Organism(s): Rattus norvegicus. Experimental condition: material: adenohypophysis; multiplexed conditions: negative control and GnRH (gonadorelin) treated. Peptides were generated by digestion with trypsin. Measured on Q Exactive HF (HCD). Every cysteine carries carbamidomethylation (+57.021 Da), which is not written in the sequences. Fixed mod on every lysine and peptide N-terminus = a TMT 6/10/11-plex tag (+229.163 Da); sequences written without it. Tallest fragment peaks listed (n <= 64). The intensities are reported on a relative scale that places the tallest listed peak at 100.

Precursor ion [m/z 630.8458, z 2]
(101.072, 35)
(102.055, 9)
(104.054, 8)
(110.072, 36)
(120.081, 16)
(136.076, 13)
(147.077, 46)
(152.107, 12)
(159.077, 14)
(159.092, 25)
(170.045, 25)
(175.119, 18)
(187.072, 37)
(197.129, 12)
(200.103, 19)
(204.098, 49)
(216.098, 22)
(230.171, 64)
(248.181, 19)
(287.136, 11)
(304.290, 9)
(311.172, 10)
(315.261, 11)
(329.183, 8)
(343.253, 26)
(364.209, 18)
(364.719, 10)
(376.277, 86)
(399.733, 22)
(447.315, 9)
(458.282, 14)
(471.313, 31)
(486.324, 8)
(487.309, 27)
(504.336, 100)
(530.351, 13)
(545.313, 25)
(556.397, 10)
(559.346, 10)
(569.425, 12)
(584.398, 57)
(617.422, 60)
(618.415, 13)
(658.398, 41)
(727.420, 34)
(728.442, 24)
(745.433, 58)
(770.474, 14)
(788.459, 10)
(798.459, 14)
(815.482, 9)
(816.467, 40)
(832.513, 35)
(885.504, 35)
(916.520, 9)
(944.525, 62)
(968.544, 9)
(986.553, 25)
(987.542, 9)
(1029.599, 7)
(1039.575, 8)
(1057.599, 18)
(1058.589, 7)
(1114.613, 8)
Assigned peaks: 147.08 y1 +Q, 204.10 y2 +G, 343.25 b1 +L, 471.31 b2 +Q, 584.40 b3 +I, 770.47 b4 +W, 885.50 b5 +D, 986.55 b6 +T, 1057.60 b7 +A, 1114.61 b8 +G, 187.07 y2-NH3, 968.54 b6-H2O, 1039.58 b7-H2O, 315.26 a1, 556.40 a3, 1029.60 a7, 101.07 imm. Q, 159.09 imm. W, 230.17 whole tag
Peptide candidates: {"LQIWDTAGQ": 0.50, "LQLWDTAGQ": 0.25, "IQIWDTAGQ": 0.10, "IQLWDTAGQ": 0.10}
Mass alone cannot separate the I and L versions.